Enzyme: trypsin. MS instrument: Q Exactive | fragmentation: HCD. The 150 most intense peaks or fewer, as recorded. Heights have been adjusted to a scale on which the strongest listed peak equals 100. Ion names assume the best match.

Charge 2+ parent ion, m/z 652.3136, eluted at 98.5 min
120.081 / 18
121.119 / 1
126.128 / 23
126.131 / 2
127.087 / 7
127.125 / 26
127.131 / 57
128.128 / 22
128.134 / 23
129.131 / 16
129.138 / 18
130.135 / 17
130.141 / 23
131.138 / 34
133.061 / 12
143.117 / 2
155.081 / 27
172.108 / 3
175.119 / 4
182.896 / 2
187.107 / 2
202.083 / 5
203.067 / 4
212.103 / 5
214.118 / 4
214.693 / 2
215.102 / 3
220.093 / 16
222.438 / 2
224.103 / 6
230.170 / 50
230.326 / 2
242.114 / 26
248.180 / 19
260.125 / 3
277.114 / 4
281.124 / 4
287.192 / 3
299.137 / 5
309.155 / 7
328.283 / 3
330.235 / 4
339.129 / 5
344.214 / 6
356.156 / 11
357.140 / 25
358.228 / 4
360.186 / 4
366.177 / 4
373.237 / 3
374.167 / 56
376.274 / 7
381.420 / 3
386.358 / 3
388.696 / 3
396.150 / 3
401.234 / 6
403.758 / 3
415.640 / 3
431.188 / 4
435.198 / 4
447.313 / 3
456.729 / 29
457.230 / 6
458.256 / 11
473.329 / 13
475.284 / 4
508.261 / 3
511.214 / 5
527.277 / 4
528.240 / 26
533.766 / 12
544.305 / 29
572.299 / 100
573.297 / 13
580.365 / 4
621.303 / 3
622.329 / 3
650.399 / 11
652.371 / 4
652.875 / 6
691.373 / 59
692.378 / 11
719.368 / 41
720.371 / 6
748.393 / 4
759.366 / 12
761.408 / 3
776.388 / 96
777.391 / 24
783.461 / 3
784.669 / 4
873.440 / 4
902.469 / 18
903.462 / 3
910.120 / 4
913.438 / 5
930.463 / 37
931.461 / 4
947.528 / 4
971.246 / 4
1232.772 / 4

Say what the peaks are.
120.081 = imm F, 126.128 = tag reporter, 126.131 = tag reporter, 127.087 = internal GP-CO, 127.125 = tag reporter, 127.131 = tag reporter, 128.128 = tag reporter, 128.134 = tag reporter, 129.131 = tag reporter, 129.138 = tag reporter, 130.135 = tag reporter, 130.141 = tag reporter, 131.138 = tag reporter, 133.061 = y1, 155.081 = internal GP, 202.083 = y2-H2O, 203.067 = y2-NH3, 212.103 = internal GPG, 220.093 = y2, 224.103 = internal PGS-H2O, 230.170 = tag ion, 242.114 = internal PGS, 277.114 = y3, 287.192 = b1, 299.137 = internal GPGS, 309.155 = internal GPGP, 344.214 = b2, 356.156 = y4-H2O, 357.140 = y4-NH3, 373.237 = a3, 374.167 = y4, 401.234 = b3, 431.188 = y5, 458.256 = b4, 511.214 = y6-NH3, 528.240 = y6, 544.305 = a5, 572.299 = b5, 573.297 = b5 13C, 691.373 = a6, 692.378 = a6 13C, 719.368 = b6, 720.371 = b6 13C, 748.393 = a7, 759.366 = b7-NH3, 776.388 = b7, 777.391 = b7 13C, 873.440 = b8, 902.469 = a9, 913.438 = b9-NH3, 930.463 = b9, 931.461 = b9 13C

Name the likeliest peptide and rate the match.
1) [+229.1629]-GGGGNFGPGPGSN (prob. 99%)

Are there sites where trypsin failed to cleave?
None were missed.

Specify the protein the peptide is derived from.
Heterogeneous nuclear ribonucleoproteins A2/B1 (HNRNPA2B1, P22626), residues 214 to 226.

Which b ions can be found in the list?
b1, b2, b3, b4, b5, b6, b7, b8 and b9.

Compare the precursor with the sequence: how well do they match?
Referenced to the computed m/z of 652.3151, the error is -2.2 ppm.